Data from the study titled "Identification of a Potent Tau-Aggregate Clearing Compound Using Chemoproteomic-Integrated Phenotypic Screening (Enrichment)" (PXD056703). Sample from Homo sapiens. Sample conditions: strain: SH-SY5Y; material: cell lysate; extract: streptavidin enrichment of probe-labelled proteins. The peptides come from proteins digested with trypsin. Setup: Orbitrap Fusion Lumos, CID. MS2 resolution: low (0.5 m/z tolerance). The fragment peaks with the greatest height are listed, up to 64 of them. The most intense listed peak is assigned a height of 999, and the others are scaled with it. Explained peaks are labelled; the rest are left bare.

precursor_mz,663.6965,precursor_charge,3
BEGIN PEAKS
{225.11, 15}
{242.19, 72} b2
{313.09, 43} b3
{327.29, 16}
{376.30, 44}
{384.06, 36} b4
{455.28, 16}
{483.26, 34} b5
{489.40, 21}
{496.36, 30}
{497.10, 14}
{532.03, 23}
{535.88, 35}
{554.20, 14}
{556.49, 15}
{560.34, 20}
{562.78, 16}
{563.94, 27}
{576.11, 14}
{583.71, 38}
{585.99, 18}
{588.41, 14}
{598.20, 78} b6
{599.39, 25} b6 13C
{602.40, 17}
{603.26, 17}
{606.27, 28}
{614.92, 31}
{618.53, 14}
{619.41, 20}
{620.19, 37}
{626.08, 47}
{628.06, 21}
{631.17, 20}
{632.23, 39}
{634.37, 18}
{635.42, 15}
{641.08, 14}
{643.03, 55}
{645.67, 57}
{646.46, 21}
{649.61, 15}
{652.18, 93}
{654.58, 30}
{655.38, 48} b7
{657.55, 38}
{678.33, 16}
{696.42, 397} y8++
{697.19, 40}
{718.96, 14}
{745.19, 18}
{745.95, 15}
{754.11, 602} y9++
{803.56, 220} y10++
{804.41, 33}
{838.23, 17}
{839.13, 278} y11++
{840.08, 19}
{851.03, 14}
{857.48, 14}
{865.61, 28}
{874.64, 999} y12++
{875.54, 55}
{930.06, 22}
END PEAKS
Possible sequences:
* LQAAVDGPMDK[+229.1629]K[+229.1629]EE (99%)
Elemental formula: C80[13C]8H147N19[15N]2O28S
Error: +1.1 ppm
Intensity explained: 68%
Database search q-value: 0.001
Species: Homo sapiens
Measured neutral mass: 1988.068 Da